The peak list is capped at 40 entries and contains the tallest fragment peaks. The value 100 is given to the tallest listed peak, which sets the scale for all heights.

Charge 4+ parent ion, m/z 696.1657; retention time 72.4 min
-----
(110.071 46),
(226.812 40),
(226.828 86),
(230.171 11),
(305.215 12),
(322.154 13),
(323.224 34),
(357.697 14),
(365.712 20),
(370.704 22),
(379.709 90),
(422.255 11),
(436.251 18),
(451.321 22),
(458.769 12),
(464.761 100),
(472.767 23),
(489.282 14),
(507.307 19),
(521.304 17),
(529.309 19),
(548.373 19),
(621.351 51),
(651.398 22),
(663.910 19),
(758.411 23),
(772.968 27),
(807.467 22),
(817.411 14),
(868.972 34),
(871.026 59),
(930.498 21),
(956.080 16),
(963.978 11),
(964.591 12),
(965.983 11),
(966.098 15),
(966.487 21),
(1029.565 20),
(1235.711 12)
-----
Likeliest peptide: [+304.2071]-GGTTHIGLPVFNTVK[+304.2071]EAK[+304.2071]
Reliability: 0.99
Elemental formula: C108[13C]21H212N26[15N]6O34; Mass error: -1.2 ppm; Organism: Bdellovibrio bacteriovorus; Neutral mass: 2780.634 Da
Labelled peaks:
-----
(110.071 46) [immonium H],
(226.812 40) [unknown],
(226.828 86) [unknown],
(230.171 11) [unknown],
(305.215 12) [intact tag],
(322.154 13) [unknown],
(323.224 34) [unknown],
(357.697 14) [unknown],
(365.712 20) [unknown],
(370.704 22) [b5-H2O++],
(379.709 90) [b5++],
(422.255 11) [unknown],
(436.251 18) [b6++],
(451.321 22) [y1],
(458.769 12) [unknown],
(464.761 100) [b7++],
(472.767 23) [unknown],
(489.282 14) [unknown],
(507.307 19) [unknown],
(521.304 17) [b8++],
(529.309 19) [unknown],
(548.373 19) [unknown],
(621.351 51) [b4],
(651.398 22) [y3],
(663.910 19) [unknown],
(758.411 23) [b5],
(772.968 27) [y8++],
(807.467 22) [unknown],
(817.411 14) [unknown],
(868.972 34) [unknown],
(871.026 59) [y10++],
(930.498 21) [unknown],
(956.080 16) [y12++],
(963.978 11) [unknown],
(964.591 12) [unknown],
(965.983 11) [unknown],
(966.098 15) [unknown],
(966.487 21) [unknown],
(1029.565 20) [unknown],
(1235.711 12) [unknown]
-----
Likely interfering peptide: [+304.2071]-LFGGQHLVIAQQSLDR (3+), giving 807.47 is b5 | 817.41 is y7 | 930.50 is y8 | 1029.57 is y9

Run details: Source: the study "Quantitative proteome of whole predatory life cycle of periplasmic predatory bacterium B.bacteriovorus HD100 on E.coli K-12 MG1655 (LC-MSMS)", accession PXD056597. Species: Bdellovibrio bacteriovorus HD100. Conditions of this sample: strain: HD100 and K-12 MG1655; material: cell pellet; genotype: wild type; medium: Ca/HEPES buffer. Enzyme: trypsin. Mass spectrometer: Orbitrap Fusion Lumos.